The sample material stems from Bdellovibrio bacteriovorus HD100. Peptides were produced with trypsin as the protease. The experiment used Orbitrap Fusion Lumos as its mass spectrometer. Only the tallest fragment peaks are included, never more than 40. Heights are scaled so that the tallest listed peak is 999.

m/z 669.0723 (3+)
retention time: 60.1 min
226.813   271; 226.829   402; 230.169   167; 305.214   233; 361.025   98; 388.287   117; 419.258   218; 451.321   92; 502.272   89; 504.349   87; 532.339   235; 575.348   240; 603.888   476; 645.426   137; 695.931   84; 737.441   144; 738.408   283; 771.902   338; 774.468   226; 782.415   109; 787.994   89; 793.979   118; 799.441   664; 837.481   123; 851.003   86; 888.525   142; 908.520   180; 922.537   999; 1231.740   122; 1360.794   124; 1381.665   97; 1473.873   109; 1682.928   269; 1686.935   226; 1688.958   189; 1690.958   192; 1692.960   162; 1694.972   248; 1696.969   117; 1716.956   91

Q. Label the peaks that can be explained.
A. 799.441 is y7+; 603.888 is b5++; 532.339 is b2+; 305.214 is whole tag; 774.468 is b4+; 419.258 is b1+; 737.441 is y10++; 645.426 is b3+; 1360.794 is y9+; 1231.740 is y8+; 793.979 is y11++; 1473.873 is y10+; 782.415 is y7-NH3+; 787.994 is b9++; 502.272 is y4+; 504.349 is a2+; 695.931 is b7++

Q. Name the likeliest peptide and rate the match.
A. [+304.2071]-NILEK[+304.2071]PSLAQQR
Estimated confidence: near certain

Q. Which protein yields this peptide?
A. Putative membrane-bound mannosyltransferase (Bd1123, Q6MNV7), residues 397 to 408.

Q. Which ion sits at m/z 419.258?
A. The peak at m/z 419.258 is the ion b1+, which here means the first residue (N), charge 1+.

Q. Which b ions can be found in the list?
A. b1, b2, b3, b4, b5, b7 and b9.

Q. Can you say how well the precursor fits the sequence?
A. Computed m/z 669.0732, giving -1.3 ppm error.